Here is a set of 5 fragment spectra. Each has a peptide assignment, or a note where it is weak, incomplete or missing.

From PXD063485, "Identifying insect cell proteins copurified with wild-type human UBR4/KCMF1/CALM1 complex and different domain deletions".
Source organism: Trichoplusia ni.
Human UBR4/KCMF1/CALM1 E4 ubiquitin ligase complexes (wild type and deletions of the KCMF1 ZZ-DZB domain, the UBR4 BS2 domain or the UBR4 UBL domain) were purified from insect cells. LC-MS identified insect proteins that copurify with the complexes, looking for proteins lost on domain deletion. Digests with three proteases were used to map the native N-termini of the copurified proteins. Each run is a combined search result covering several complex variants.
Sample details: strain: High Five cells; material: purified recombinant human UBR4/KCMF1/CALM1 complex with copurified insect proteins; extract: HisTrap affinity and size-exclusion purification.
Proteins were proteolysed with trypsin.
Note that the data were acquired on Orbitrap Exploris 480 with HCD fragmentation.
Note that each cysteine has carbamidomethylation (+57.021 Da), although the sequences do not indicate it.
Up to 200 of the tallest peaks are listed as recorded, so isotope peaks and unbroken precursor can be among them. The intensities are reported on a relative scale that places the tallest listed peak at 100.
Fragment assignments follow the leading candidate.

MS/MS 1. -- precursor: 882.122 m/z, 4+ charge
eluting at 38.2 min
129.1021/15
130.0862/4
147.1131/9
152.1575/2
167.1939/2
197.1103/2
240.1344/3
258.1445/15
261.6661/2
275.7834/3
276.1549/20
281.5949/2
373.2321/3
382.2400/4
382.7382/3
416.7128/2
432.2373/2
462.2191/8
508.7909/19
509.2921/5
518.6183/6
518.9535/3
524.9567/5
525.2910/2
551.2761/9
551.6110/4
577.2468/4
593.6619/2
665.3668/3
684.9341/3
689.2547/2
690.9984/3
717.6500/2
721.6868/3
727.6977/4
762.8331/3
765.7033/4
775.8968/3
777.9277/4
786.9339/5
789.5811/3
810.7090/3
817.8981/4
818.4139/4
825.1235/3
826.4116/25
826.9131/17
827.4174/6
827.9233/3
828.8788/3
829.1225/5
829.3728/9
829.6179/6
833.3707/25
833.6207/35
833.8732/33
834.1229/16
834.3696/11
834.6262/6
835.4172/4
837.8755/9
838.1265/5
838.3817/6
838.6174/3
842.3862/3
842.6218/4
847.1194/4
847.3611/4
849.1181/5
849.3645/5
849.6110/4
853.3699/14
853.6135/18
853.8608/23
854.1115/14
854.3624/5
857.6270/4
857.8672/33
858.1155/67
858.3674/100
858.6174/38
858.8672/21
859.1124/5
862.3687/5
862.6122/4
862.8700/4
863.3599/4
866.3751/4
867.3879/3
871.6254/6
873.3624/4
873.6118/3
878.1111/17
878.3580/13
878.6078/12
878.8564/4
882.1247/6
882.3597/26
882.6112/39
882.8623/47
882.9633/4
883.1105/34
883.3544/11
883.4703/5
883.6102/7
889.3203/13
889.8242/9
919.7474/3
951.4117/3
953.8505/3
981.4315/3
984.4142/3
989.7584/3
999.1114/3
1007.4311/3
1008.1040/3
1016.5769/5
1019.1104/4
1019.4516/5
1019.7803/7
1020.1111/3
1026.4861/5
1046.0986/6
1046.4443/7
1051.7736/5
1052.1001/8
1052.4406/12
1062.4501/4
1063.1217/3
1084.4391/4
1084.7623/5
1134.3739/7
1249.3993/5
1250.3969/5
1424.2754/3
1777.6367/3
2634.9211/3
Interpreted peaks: -
Possible peptides: none found
Measured neutral mass: 3524.459 Da

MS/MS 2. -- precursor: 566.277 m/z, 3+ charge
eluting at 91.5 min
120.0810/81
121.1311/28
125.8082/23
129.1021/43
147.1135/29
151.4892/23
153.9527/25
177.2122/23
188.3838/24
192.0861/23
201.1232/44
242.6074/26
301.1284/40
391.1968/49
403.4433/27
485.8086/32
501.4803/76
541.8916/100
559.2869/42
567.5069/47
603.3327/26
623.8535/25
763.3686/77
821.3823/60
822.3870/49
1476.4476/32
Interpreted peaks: imm(F) (120.0810), y1-18 (129.1021), y1 (147.1135), b3 (391.1968), b5 (559.2869), y5 (603.3327), y6 (763.3686), b7 (821.3823), b7 iso1 (822.3870)
Possible peptides:
#1 KFDPAFDICDLEVK (probable)
Measured neutral mass: 1695.809 Da

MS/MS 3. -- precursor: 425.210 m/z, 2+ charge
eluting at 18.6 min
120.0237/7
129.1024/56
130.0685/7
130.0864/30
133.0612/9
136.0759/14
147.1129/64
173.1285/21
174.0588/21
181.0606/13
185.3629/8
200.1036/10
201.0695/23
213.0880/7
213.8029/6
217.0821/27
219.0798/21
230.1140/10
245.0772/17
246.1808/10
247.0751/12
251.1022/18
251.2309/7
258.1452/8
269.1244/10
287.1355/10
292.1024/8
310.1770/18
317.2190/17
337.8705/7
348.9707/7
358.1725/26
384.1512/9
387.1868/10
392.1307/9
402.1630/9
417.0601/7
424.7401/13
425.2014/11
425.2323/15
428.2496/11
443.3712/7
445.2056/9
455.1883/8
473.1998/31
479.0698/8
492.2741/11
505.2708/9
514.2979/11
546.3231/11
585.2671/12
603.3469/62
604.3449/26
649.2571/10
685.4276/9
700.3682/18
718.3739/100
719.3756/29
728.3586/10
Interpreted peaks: y1-18 (129.1024), y1-17 (130.0864), y1 (147.1129), a2 (219.0798), y2 (246.1808), b2 (247.0751), int(GTQ-18) (269.1244), int(GTQ) (287.1355), y3 (317.2190), int(GTQA) (358.1725), int(DGTQ) (402.1630), y4-17 (428.2496), y5 (546.3231), y6 (603.3469), y6 iso1 (604.3449), y7-18 (700.3682), y7 (718.3739), y7 iso1 (719.3756)
Possible peptides:
#1 MDGTQAVK (probable)
Measured neutral mass: 848.405 Da

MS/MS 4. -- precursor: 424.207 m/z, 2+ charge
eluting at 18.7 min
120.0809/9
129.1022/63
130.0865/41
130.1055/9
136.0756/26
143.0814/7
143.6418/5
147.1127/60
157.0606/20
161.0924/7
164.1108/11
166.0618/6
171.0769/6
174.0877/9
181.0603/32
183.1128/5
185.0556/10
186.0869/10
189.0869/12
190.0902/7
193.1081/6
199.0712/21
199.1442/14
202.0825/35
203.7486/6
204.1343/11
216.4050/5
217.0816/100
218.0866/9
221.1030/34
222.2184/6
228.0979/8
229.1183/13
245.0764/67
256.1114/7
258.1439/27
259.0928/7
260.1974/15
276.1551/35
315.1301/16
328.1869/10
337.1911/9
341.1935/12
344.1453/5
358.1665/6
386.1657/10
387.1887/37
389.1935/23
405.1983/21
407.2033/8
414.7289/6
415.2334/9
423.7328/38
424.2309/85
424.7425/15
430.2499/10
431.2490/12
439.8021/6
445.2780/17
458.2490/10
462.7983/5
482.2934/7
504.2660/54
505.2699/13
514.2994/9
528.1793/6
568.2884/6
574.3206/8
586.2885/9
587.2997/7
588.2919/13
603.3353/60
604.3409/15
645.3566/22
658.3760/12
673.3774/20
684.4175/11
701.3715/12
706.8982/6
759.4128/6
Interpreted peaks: y1-18 (129.1022), y1-17 (130.0865), y1-18 iso1 (130.1055), y1 (147.1127), int(VV) (199.1442), a2 (217.0816), a2 iso1 (218.0866), int(EV) (229.1183), b2 (245.0764), y2-18 (258.1439), int(EE) (259.0928), y2 (276.1551), int(EVV) (328.1869), b3 (344.1453), y3-18 (387.1887), y3 (405.1983), y4 (504.2660), y4 iso1 (505.2699), y5 (603.3353), y5 iso1 (604.3409)
Possible peptides:
#1 DEVVEEK (probable)
Measured neutral mass: 846.399 Da

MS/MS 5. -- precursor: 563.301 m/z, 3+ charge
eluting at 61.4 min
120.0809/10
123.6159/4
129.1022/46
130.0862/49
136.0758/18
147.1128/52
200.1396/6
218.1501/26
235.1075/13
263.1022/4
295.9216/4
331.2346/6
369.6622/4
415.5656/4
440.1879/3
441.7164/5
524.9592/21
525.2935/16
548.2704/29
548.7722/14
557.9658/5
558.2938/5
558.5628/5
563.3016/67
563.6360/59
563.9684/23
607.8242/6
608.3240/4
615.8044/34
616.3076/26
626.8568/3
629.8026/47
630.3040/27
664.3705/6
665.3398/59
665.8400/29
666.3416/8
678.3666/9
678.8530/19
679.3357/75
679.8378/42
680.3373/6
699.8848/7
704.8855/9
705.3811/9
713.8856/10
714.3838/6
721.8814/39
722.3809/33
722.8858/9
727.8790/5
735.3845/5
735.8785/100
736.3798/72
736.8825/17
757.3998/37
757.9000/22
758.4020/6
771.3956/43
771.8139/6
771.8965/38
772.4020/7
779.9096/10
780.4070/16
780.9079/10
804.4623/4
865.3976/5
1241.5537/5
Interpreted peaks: imm(F) (120.0809), y1-18 (129.1022), y1-17 (130.0862), imm(Y) (136.0758), y1 (147.1128), y2-18 (200.1396), y2 (218.1501), a2 (235.1075), b2 (263.1022), y3 (331.2346), b7^2 (441.7164), y13^3 (524.9592), y13^3 iso1 (525.2935), b9^2 (548.2704), b9^2 iso1 (548.7722), parent^3 (563.3016), parent^3 iso1 (563.6360), parent^3 iso2 (563.9684), b10^2 (629.8026), b10^2 iso1 (630.3040), b11^2 (679.3357), b11^2 iso1 (679.8378), b11^2 iso2 (680.3373), y12-17^2 (704.8855), y12-17^2 iso1 (705.3811), b12^2 (735.8785), b12^2 iso1 (736.3798), b12^2 iso2 (736.8825), b13^2 (771.3956), b13^2 iso1 (771.8965), b13^2 iso2 (772.4020), b7-17 (865.3976)
Possible peptides:
#1 DFSRYGRVNYVLAK (probable)
Measured neutral mass: 1686.881 Da